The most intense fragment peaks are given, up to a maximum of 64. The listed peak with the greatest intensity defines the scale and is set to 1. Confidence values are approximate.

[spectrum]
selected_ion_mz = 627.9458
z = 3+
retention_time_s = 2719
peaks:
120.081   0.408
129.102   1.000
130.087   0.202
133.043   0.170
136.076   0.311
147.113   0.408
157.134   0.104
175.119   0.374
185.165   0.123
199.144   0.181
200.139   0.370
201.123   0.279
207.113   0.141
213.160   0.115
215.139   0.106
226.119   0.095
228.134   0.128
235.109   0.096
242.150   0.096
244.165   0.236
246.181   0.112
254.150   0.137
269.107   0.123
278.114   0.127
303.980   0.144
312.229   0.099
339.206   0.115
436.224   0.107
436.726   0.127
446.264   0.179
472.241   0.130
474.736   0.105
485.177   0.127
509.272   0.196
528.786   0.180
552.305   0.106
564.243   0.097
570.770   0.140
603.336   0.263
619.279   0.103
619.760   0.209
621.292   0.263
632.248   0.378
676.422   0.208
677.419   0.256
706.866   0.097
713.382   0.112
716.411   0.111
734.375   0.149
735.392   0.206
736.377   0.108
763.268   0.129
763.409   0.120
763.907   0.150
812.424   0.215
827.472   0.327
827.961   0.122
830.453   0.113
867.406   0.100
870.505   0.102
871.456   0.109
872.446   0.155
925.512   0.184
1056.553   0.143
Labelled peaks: 147.113 = y1, 246.181 = y2, 603.336 = y5, 716.411 = y6, 830.453 = y7, 269.107 = b2, 485.177 = b4, 632.248 = b5, 129.102 = y1-H2O, 130.087 = y1-NH3, 120.081 = F immonium, 133.043 = C(cam) immonium
Proposed sequence: HMSEFMEC(cam)NLN(deam)ELVK, probability 95%
Chemical formula: C79H124N20O27S3; Share of listed intensity explained: 29%; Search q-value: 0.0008; Source protein: Proteasome subunit alpha type-1 (PSMA1, P25786); Taxon: Homo sapiens; Precursor neutral mass: 1880.816 Da

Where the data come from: The biological material was derived from Homo sapiens. Recorded for this sample: strain: RD cell line; EV-A71 strain H; material: cells; medium: DMEM with 2% FBS; treatment: EV-A71 infection + vehicle (PBS); dose: MOI 0.01; time: 24 h. enzyme=trypsin. Measured on Q Exactive HF (HCD).